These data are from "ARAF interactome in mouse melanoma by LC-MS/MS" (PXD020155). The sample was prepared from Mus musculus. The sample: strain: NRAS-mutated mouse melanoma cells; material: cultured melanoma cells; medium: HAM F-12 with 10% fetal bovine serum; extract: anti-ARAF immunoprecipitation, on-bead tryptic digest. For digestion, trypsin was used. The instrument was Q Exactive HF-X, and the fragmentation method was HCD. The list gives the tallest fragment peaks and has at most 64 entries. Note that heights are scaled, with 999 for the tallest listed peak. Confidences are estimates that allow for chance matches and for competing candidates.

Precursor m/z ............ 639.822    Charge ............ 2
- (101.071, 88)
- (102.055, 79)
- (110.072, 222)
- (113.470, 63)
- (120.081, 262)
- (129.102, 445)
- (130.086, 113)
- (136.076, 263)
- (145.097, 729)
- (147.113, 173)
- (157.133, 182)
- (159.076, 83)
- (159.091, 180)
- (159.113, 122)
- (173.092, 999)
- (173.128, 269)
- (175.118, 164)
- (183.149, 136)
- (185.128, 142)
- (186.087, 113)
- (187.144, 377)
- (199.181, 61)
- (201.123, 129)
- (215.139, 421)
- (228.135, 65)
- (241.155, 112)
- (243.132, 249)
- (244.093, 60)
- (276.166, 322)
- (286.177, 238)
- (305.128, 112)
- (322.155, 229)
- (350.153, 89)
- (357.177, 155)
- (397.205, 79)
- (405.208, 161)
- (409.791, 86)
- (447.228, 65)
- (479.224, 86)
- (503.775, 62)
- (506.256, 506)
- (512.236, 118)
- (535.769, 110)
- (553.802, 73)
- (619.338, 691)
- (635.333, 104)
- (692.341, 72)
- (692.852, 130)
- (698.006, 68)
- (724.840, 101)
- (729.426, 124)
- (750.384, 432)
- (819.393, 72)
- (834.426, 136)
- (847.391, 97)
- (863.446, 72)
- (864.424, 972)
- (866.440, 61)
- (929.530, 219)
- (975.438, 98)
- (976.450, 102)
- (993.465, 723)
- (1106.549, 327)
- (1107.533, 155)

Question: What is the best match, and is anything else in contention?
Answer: TALENMLTETR (very high)

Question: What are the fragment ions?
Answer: 173.092 b2; 864.424 y7; 145.097 a2; 993.465 y8; 619.338 y5; 506.256 y4; 750.384 y6; 215.139 int. LT; 187.144 int. LT-28; 1106.549 y9; 276.166 y2; 243.132 int. LE; 286.177 b3; 157.133 int. AL-28; 175.118 y1; 405.208 y3; 357.177 int. LEN; 185.128 int. AL; 512.236 b5-17; 847.391 y7-17; 397.205 b4-18; 102.055 imm. E; 244.093 int. EN

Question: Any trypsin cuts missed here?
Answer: No missed cleavages.

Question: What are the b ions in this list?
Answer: b2 and b3.

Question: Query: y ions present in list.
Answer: y1, y2, y3, y4, y5, y6, y7, y8 and y9.